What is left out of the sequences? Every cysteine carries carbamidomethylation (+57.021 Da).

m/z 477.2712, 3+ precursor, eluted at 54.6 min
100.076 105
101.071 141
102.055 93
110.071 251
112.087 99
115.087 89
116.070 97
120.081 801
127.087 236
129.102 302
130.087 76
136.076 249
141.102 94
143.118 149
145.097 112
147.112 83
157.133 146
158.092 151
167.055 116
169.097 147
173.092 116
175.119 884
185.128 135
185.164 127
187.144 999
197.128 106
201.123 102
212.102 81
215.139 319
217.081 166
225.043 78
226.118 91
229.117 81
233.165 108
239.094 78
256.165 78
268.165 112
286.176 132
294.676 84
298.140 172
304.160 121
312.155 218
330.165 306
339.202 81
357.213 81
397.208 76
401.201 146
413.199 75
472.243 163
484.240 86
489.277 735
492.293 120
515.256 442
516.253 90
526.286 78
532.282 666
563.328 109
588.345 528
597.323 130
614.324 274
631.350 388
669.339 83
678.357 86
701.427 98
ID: none found

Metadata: Protease for the digest: trypsin. MS/MS fragmentation: HCD.